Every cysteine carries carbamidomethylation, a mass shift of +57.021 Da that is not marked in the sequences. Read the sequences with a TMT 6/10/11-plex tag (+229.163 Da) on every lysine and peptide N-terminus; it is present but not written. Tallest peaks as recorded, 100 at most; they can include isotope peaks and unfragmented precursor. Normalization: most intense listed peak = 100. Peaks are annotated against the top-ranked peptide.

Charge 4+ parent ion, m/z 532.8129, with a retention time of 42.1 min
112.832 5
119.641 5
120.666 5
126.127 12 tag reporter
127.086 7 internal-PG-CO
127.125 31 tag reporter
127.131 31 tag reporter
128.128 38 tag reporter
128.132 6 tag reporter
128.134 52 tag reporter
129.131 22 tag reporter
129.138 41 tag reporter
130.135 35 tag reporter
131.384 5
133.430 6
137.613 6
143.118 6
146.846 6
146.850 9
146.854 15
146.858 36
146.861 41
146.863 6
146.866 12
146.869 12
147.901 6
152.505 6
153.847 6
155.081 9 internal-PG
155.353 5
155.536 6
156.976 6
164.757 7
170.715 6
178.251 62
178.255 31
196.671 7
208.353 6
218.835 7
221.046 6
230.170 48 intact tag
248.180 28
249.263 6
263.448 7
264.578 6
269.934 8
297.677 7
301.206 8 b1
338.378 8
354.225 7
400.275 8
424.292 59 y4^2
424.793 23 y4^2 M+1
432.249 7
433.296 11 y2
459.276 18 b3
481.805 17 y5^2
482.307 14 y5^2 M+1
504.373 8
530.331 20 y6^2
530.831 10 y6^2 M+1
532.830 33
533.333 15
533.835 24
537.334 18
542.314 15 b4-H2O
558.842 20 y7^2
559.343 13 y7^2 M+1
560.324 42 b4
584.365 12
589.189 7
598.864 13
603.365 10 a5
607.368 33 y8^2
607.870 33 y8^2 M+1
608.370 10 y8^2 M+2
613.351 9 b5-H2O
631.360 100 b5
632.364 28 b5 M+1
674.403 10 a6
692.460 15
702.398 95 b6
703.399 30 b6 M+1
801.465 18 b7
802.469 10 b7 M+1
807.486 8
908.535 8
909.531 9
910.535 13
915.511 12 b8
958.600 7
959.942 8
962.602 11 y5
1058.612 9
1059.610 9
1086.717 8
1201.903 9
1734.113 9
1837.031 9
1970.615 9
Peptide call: ASATAAVNPGPDGKGK, confident
Precursor error: -1.5 ppm; Share of listed intensity explained: 59%; Bond coverage: 12 of 15; Taxon: Bos taurus; Measured neutral mass: 2127.222 Da

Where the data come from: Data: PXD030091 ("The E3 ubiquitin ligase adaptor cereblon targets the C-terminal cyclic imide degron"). The study covers Homo sapiens and Bos taurus. Conditions of this sample: material: eye lens; extract: tryptic peptides, high-pH reversed-phase fraction; fraction: 4. Proteins were proteolysed with trypsin. The instrument was Orbitrap Fusion Lumos, and the fragmentation method was HCD.